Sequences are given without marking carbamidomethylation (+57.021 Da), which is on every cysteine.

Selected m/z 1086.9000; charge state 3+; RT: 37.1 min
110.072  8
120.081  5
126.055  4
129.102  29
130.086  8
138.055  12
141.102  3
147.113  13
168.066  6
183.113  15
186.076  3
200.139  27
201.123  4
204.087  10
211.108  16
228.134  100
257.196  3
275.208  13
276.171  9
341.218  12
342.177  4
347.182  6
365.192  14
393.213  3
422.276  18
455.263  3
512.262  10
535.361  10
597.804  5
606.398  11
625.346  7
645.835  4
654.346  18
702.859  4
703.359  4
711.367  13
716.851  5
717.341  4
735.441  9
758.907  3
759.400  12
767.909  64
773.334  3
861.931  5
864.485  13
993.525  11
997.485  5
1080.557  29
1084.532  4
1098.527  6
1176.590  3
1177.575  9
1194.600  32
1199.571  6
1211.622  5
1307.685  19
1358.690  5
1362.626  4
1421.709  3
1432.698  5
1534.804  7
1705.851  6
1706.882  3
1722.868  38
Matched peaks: {"int IN": 228.134, "y(13) 2+": 767.909, "y(10)": 1194.600, "y(1)-H2O": 129.102, "y(9)": 1080.557, "int IN-CO": 200.139, "y(11)": 1307.685, "y(11) 2+": 654.346, "y(3)": 422.276, "y(1)": 147.113, "y(2)": 275.208, "y(7)": 864.485, "y(12) 2+": 711.367, "int INL": 341.218, "y(13)-NH3 2+": 759.400, "y(5)": 606.398, "y(8)": 993.525, "y(4)": 535.361, "int FK": 276.171, "y(6)": 735.441, "y(10)-NH3": 1177.575, "y(1)-NH3": 130.086, "y(13)": 1534.804, "y(10) 2+": 597.804, "imm. F": 120.081, "int NLN": 342.177, "y(12)-NH3 2+ 13C": 703.359, "y(12)-NH3 2+": 702.859, "y(11)-NH3 2+": 645.835, "y(10)-H2O": 1176.590, "y(2)-H2O": 257.196, "int INLN": 455.263, "y(13)-H2O 2+": 758.907}
Possible identities: {"[+43.0058]-SIPCVLGRNGVSDVVKINLNSEEEALFKK": "85%"}
PTMs: carbamylation on the N-terminus; Formula: C141H236N40O46S; Calculated monoisotopic mass: 3257.7078 Da; Explained intensity: 70%; Backbone bonds with an ion: 13 of 28; Protein match: L-lactate dehydrogenase C chain (LDHC, P07864); Protein positions: 290-318; Species: Homo sapiens; Precursor neutral mass: 3257.678 Da

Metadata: The origin of the sample is Homo sapiens. Fragmentation used: HCD.